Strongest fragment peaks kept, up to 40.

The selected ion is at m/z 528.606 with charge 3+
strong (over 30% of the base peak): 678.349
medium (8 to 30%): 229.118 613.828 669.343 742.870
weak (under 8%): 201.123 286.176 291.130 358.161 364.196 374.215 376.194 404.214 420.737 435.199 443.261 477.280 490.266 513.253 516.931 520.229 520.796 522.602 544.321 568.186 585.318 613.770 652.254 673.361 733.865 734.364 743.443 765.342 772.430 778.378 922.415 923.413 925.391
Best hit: VEEGESLLTIHSNR (prob. 99%)
Chemical formula: C66H110N20O25
Calculated mass: 1582.7951 Da
Bond coverage: 10 of 13
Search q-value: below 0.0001
Protein: Pyrimidine-nucleoside phosphorylase (pdp, Q99SC3)
Location: 388-401
Stretches of unproven order: T9-I10, S12-R14
Ion assignments:
678.349	y12++
613.828	y11++
742.870	y13++
229.118	b2
669.343	y12-H2O++
201.123	a2
520.796	y9++
522.602	precursor-H2O+++
358.161	b3
734.364	y13-NH3++
585.318	y10++
513.253	y4
733.865	y13-H2O++
364.196	y6++
420.737	y7++
477.280	y8++
376.194	y3

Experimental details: The sample analysed here came from Staphylococcus aureus. Conditions of this sample: strain: USA300 JE2; material: cells; medium: tryptic soy agar with 100 mM MgCl2; time: 24 h growth; extract: streptavidin enrichment of probe-labelled proteins. Proteins were digested with trypsin. Fragmentation by CID; spectra measured on LTQ Orbitrap.